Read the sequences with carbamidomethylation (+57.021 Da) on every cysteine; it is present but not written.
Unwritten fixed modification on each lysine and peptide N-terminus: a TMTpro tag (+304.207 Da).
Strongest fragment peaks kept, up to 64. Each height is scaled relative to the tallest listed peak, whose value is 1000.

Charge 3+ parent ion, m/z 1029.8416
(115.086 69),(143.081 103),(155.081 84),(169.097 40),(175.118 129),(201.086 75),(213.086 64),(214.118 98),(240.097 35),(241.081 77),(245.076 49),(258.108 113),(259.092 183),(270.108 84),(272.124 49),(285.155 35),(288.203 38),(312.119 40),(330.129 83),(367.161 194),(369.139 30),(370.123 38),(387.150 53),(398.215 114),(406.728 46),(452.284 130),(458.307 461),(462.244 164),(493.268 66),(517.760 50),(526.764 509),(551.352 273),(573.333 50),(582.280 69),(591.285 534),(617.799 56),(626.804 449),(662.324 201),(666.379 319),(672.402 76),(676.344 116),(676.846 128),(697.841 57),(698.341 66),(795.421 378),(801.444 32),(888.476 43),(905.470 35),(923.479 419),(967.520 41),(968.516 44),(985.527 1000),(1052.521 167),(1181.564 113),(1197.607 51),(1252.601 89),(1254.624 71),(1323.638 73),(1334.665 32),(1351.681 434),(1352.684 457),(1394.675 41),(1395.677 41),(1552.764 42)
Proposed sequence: FVDEQEEAAAAAAEPGPDPSEVDGLLR [very strong]
Modifications: only the fixed ones | Calculated monoisotopic mass: 3086.5005 Da | Precursor mass error: +0.8 ppm | Bond coverage: 21 of 26 | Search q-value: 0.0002 | From protein: Actin-related protein 2/3 complex subunit 5-like protein (ARPC5L, Q9BPX5)
Interpreted peaks: y(1) at 175.118; y(2) at 288.203; y(4) at 458.307; y(5) at 573.333; y(6) at 672.402; y(7) at 801.444; y(8) at 888.476; y(9) at 985.527; y(9)(2+) at 493.268; y(11) at 1197.607; y(12) at 1254.624; y(13) at 1351.681; y(13)(2+) at 676.344; b(1) at 452.284; b(2) at 551.352; b(3) at 666.379; b(4) at 795.421; b(5) at 923.479; b(6) at 1052.521; b(7) at 1181.564; b(8) at 1252.601; b(9) at 1323.638; b(10) at 1394.675; y(9)-H2O at 967.520; y(13)-NH3 at 1334.665; b(5)-H2O at 905.470; int AA-CO at 115.086; int AA at 143.081; int PG at 155.081; int EA at 201.086; int PD at 213.086; int AAA at 214.118; int EQ-H2O at 240.097; int EE-H2O at 241.081; int DE at 245.076; int EQ at 258.108; int EE at 259.092; int GPD at 270.108; int EAA at 272.124; int AAAA at 285.155; int EEA-H2O at 312.119; int EEA at 330.129; int PGPD at 367.161; int EQE-H2O at 369.139; int EQE at 387.150; y(13)(2+) isotope at 676.846; y(9)-H2O isotope at 968.516; y(13) isotope at 1352.684; b(10) isotope at 1395.677

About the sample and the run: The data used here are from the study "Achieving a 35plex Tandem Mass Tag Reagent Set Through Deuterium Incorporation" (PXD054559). In terms of species, the sample is from Homo sapiens. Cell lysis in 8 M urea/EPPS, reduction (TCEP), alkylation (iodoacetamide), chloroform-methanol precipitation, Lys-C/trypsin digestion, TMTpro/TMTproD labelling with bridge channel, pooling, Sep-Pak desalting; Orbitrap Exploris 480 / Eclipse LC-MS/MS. Sample conditions: material: cells. Cleaved with trypsin. Fragment ions were generated by HCD.